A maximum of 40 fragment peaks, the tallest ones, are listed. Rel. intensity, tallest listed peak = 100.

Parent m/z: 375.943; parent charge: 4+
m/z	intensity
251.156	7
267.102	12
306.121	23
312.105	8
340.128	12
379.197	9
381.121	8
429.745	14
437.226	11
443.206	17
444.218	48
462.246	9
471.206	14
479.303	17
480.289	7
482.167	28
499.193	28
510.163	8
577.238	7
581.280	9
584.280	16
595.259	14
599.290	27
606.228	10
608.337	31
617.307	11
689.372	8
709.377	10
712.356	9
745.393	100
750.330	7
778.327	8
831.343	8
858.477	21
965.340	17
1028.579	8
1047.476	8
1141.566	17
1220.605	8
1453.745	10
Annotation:
- y(4), 479.303
- y(5), 608.337
- y(6), 745.393
- y(7), 858.477
- y(7)^2, 429.745
- y(9)-H2O, 1141.566
- int. WLH, 437.226
Proposed peptide: VQNDWLHEGFKK
Confidence: 90%
Monoisotopic mass: 1499.7521 Da
Bond coverage: 4 of 11
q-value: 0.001
Source protein: Guanylate-binding protein 6 (GBP6, Q6ZN66)
Taxon: Homo sapiens
Measured neutral mass: 1499.743 Da
Residues whose order the peaks leave open: V1-W5, G9-K12

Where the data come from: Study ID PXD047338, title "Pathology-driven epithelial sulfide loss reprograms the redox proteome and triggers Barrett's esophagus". Organism(s): Homo sapiens. The sample: material: esophageal biopsy. The protease used was trypsin. Measurements were performed with timsTOF Pro 2 as the instrument.